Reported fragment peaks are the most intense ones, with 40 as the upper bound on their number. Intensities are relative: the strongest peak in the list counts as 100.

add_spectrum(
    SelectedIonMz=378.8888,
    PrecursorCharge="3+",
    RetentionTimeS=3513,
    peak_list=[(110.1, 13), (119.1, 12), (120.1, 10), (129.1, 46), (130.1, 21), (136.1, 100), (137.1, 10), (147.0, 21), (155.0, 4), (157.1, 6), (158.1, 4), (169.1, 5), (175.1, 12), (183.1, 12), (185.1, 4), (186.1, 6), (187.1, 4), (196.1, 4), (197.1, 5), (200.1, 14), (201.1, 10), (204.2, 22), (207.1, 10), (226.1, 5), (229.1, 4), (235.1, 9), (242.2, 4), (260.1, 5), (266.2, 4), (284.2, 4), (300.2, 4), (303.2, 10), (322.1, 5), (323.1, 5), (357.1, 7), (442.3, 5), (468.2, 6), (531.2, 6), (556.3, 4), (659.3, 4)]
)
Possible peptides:
* YAQIKDIVGK	99%
PTMs: none | Error: +0.1 ppm | Share of listed intensity explained: 52% | Bond coverage: 6 of 9 | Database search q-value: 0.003 | Source protein: 5-methyltetrahydropteroyltriglutamate--homocysteine methyltransferase (metE, P25665) | Neutral mass: 1133.645 Da
Fragment assignments:
147.0 → y1 +K
204.2 → y2 +G
303.2 → y3 +V
266.2 → y5++ +DI
659.3 → y6 +K
235.1 → b2 +YA
129.1 → y1-H2O
186.1 → y2-H2O
207.1 → a2
136.1 → Y immonium

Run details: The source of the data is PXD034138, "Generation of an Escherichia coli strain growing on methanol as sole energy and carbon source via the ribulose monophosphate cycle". The sample was prepared from Escherichia coli. Cleaved with trypsin. MS instrument: Orbitrap Fusion Lumos. Expect fragment mass errors of up to 0.5 m/z.